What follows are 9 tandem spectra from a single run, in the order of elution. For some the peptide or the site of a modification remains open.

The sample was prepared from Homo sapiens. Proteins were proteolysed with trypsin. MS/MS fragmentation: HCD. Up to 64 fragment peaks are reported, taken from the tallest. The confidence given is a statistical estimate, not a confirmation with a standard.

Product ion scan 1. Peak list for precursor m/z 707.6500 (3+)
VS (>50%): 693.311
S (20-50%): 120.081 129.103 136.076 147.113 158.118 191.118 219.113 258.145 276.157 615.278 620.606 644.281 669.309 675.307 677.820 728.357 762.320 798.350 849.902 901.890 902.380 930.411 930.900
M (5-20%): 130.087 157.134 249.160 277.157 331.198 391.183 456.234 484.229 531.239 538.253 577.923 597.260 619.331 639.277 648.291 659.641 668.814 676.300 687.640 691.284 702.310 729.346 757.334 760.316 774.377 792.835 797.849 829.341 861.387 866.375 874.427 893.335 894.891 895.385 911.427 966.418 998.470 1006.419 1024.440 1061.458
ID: (carb)-FAAGHDAEGSHSHVHFDEK - good, 90%
Elemental formula: C91H125N29O31; Mass error: +8.7 ppm
Fragment ions:
147.113 y1
276.157 y2
391.183 y3
538.253 y4
675.307 y5
774.377 y6
911.427 y7
998.470 y8
797.849 y14^2
866.375 y15^2
894.891 y16^2
930.411 y17^2
620.606 y17^3
129.103 y1-H2O
130.087 y1-NH3
258.145 y2-H2O
120.081 Imm-F
798.350 y14^2 isotope
895.385 y16^2 isotope

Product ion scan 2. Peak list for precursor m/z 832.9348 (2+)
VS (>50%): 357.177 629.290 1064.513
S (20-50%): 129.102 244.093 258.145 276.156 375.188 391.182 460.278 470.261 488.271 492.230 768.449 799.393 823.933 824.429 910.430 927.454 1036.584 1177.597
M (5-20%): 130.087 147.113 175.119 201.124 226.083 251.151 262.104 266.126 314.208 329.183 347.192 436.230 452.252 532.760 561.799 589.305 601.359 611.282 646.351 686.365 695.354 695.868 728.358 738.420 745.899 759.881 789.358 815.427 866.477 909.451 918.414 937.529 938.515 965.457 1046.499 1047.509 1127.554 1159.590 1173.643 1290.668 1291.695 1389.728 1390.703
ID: SSSLLIHQAVHTDEK - firm, 99%
Elemental formula: C71H117N21O25; Mass error: +1.3 ppm
Fragment ions:
147.113 y1
276.156 y2
391.182 y3
492.230 y4
629.290 y5
728.358 y6
799.393 y7
927.454 y8
1064.513 y9
532.760 y9^2
1177.597 y10
589.305 y10^2
1290.668 y11
745.899 y13^2
262.104 b3
375.188 b4
488.271 b5
601.359 b6
738.420 b7
866.477 b8
1036.584 b10
1173.643 b11
1389.728 b13
695.354 b13^2
759.881 b14^2
129.102 y1-H2O
130.087 y1-NH3
258.145 y2-H2O
611.282 y5-H2O
909.451 y8-H2O
910.430 y8-NH3
1046.499 y9-H2O
1159.590 y10-H2O
244.093 b3-H2O
357.177 b4-H2O
470.261 b5-H2O
686.365 b13-H2O^2
347.192 a4
460.278 a5
823.933 p-H2O^2
824.429 p-NH3^2
201.124 internal SL
251.151 internal IH
266.126 internal HQ
314.208 internal SLL
436.230 internal HQAV
1047.509 y9-H2O isotope

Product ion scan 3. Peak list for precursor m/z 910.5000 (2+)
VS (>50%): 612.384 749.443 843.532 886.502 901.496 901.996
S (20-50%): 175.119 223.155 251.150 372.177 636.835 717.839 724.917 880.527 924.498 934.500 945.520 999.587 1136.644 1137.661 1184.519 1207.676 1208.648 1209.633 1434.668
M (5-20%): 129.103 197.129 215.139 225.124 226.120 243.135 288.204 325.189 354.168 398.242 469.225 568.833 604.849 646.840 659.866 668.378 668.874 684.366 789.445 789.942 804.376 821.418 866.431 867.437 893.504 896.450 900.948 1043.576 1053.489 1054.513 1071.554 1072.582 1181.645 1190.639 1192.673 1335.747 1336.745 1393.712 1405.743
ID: EIEIQAHLHHPNILR - firm, 99%
Elemental formula: C81H130N26O22; Mass error: +0.1 ppm
Fragment ions:
175.119 y1
288.204 y2
612.384 y5
749.443 y6
886.502 y7
999.587 y8
1136.644 y9
568.833 y9^2
1207.676 y10
1335.747 y11
668.378 y11^2
724.917 y12^2
789.445 y13^2
243.135 b2
372.177 b3
684.366 b6
821.418 b7
934.500 b8
1071.554 b9
659.866 y11-NH3^2
225.124 b2-H2O
354.168 b3-H2O
215.139 a2
901.496 p-H2O^2
901.996 p-NH3^2
223.155 internal HL-CO
251.150 internal HL
325.189 internal PNI
668.874 y11^2 isotope
789.942 y13^2 isotope
1336.745 y11 isotope

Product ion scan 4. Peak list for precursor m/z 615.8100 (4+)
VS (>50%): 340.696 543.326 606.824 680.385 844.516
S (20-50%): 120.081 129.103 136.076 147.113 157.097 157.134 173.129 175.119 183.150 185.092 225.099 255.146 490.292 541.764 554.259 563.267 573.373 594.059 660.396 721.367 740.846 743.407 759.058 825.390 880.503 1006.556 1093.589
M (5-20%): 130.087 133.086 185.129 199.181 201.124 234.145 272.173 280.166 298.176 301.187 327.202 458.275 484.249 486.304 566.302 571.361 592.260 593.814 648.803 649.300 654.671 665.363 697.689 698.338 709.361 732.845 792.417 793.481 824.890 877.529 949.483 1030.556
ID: SPLAEHRPDAYQDVSIHGTLPR as its M+1 isotope - tentative, 60%; SPLAEHRPDAYQ(deam)DVSIHGTLPR - speculative, 30%
Either deamidation, or the instrument picked a heavier isotope.
Fragment ions (first sequence):
175.119 y1
272.173 y2
486.304 y4
543.326 y5
680.385 y6
340.696 y6^2
880.503 y8
490.292 y9^2
654.671 y17^3
697.689 y18^3
721.367 y19^3
759.058 y20^3
593.814 y21^4
185.092 b2
298.176 b3
740.846 b13^2
255.146 y2-NH3
280.166 b3-H2O
824.890 b15-H2O^2
825.390 b15-NH3^2
157.097 a2
157.134 internal LA-CO
173.129 internal SI-CO
185.129 internal LA
201.124 internal SI
136.076 Imm-Y

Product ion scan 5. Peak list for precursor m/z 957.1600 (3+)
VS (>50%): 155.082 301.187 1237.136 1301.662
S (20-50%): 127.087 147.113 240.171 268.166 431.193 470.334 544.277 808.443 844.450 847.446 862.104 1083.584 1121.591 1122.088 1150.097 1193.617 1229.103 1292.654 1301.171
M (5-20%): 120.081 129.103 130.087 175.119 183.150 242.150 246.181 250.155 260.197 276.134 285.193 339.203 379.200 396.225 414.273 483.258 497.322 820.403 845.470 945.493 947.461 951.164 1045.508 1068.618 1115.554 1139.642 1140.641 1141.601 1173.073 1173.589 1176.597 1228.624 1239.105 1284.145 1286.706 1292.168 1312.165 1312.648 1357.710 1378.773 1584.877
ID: GPIQSSGPTIQDYLNRPRPTWEEVK as its M+1 isotope - good, 90%
Elemental formula: C127H198N36O40
Fragment ions:
147.113 y1
246.181 y2
1141.601 y9
844.450 y13^2
1121.591 y18^2
1150.097 y19^2
1193.617 y20^2
1237.136 y21^2
1301.171 y22^2
1357.710 y23^2
155.082 b2
268.166 b3
396.225 b4
483.258 b5
1312.165 b23^2
129.103 y1-H2O
130.087 y1-NH3
1228.624 y21-NH3^2
1292.168 y22-H2O^2
1292.654 y22-NH3^2
250.155 b3-H2O
379.200 b4-NH3
1239.105 b22-NH3^2
127.087 a2
240.171 a3
951.164 p-NH3^3
242.150 internal IQ
339.203 internal PIQ
1122.088 y18^2 isotope
1301.662 y22^2 isotope

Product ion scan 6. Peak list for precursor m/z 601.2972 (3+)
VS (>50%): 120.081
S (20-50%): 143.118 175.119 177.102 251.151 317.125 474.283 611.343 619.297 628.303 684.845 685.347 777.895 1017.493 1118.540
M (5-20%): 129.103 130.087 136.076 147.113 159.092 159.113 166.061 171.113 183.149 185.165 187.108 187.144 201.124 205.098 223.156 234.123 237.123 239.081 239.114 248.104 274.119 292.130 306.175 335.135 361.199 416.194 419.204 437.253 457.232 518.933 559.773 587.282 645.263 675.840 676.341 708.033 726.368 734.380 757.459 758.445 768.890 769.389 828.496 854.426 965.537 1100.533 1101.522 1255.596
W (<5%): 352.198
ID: (carb)-GFSVLHTYQDHLWR - firm, 99%
Elemental formula: C83H116N24O22; Mass error: +0.1 ppm
Fragment ions:
175.119 y1
361.199 y2
474.283 y3
611.343 y4
306.175 y4^2
726.368 y5
854.426 y6
1017.493 y7
1118.540 y8
559.773 y8^2
1255.596 y9
628.303 y9^2
684.845 y10^2
734.380 y11^2
777.895 y12^2
518.933 y12^3
248.104 b2
335.135 b3
419.204 y6-NH3^2
1100.533 y8-H2O
1101.522 y8-NH3
619.297 y9-H2O^2
675.840 y10-H2O^2
768.890 y12-H2O^2
769.389 y12-NH3^2
317.125 b3-H2O
416.194 b4-H2O
159.113 internal SV-CO
187.108 internal SV
223.156 internal LH-CO
239.114 internal HT
251.151 internal LH
292.130 internal YQ
352.198 internal LHT
437.253 internal SVLH
120.081 Imm-F
136.076 Imm-Y
159.092 Imm-W
676.341 y10-H2O^2 isotope
685.347 y10^2 isotope

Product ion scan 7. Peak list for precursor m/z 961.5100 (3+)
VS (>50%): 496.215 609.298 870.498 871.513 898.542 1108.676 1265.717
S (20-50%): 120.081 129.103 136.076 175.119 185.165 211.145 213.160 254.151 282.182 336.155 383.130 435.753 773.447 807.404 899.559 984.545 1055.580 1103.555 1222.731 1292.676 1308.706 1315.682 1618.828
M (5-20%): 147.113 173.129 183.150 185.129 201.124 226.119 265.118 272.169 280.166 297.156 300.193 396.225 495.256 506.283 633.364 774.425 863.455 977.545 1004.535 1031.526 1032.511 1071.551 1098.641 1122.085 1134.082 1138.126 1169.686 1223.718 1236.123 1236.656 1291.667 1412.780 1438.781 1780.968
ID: (ac)-DSHLIPTPQAPSIAFPLANPPVAPHPR - good, 90%
Elemental formula: C133H204N36O36; Mass error: -5.5 ppm
Fragment ions:
175.119 y1
272.169 y2
506.283 y4
773.447 y7
870.498 y8
435.753 y8^2
984.545 y9
1055.580 y10
1265.717 y12
633.364 y12^2
1412.780 y13
1780.968 y17
1138.126 y22^2
1031.526 b9
282.182 internal PLA
297.156 internal PQA
396.225 internal PLAN
495.256 internal PTPQA
120.081 Imm-F

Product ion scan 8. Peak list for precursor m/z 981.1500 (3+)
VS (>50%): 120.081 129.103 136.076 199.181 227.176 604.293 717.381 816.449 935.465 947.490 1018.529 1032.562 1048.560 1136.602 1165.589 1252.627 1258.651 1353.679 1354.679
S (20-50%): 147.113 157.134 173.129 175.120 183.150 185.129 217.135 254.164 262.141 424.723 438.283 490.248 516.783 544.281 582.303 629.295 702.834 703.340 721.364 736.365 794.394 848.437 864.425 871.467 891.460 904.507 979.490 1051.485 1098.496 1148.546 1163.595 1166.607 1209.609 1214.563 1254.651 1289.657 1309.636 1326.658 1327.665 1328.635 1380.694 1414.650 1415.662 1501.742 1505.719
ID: IAPRPPNSAQMYNFTSFAMVLNEVDK as its M+1 isotope - good, 90%
Elemental formula: C131H202N34O39S2
Fragment ions:
147.113 y1
262.141 y2
490.248 y4
604.293 y5
717.381 y6
816.449 y7
947.490 y8
1018.529 y9
1165.589 y10
1252.627 y11
1353.679 y12
185.129 b2
438.283 b4
904.507 b9
1032.562 b10
516.783 b10^2
1163.595 b11
582.303 b11^2
1326.658 b12
794.394 b14^2
129.103 y1-H2O
1309.636 b12-NH3
157.134 a2
254.164 internal PR
120.081 Imm-F
136.076 Imm-Y
1327.665 b12 isotope
1354.679 y12 isotope

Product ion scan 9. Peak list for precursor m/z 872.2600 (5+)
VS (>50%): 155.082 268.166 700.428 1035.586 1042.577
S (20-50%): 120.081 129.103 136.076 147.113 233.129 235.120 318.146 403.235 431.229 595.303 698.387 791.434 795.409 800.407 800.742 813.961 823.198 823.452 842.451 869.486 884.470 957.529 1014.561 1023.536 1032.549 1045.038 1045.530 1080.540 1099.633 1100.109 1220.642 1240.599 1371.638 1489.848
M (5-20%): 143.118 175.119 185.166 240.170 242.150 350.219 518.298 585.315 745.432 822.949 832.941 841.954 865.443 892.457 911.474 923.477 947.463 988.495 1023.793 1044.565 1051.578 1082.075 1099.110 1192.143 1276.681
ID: PGLPYGLPTGRPEFVTYQDALGLGMVHPMLIPHTPIEITK as its M+1 isotope - tentative, 60%; PGLPYGLPTGRPEFVTYQ(deam)DALGLGMVHPMLIPHTPIEITK - speculative, 30%
Either deamidation, or the instrument picked a heavier isotope.
Fragment ions (first sequence):
147.113 y1
700.428 y6
1035.586 y9
518.298 y9^2
1489.848 y13
745.432 y13^2
813.961 y14^2
957.529 y17^2
1042.577 y19^2
1099.110 y20^2
1192.143 y22^2
155.082 b2
268.166 b3
585.315 b6
698.387 b7
791.434 b15^2
841.954 b16^2
923.477 b17^2
1045.038 b19^2
1080.540 b20^2
129.103 y1-H2O
832.941 b16-H2O^2
240.170 a3
235.120 internal HP
242.150 internal ALG
318.146 internal PYG
431.229 internal GLPY
120.081 Imm-F
136.076 Imm-Y
842.451 b16^2 isotope